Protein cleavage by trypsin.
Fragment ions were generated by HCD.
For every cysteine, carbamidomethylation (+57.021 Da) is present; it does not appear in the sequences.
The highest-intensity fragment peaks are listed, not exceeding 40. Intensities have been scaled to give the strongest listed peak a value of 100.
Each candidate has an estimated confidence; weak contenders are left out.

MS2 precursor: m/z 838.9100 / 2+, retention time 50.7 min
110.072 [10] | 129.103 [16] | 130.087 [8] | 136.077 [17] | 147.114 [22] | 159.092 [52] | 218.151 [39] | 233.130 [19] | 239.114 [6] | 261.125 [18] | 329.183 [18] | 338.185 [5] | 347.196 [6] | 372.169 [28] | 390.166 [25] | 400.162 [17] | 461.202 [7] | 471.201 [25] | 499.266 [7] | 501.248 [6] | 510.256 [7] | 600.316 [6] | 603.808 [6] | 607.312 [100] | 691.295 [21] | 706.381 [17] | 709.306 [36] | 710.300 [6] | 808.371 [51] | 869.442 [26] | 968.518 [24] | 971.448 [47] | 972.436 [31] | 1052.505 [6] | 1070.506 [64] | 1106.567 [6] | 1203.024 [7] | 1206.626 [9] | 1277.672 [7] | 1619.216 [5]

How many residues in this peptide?
14 residues long.

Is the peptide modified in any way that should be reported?
Yes. To be listed: acetylation on the N-terminus.

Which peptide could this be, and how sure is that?
[+42.0106]-GNWATHVYVPYEAK 99%

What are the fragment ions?
607.312 y(5); 1070.506 b(9); 159.092 imm. W; 808.371 b(7); 971.448 b(8); 218.151 y(2); 709.306 b(6); 372.169 a(3); 869.442 y(7); 390.166 int(PYE); 471.201 b(4); 968.518 y(8); 147.114 y(1); 691.295 b(6)-H2O; 233.130 int(PY-CO); 261.125 int(PY); 329.183 y(3)-H2O; 706.381 y(6); 136.077 imm. Y; 400.162 b(3); 129.103 y(1)-H2O; 110.072 imm. H; 1206.626 y(10); 130.087 y(1)-NH3; 499.266 int(HVYV); 1277.672 y(11); 510.256 y(4); 461.202 int(PYEA); 239.114 int(TH); 1052.505 b(9)-H2O; 347.196 y(3); 603.808 y(10)++; 501.248 int(THVY); 338.185 int(THV)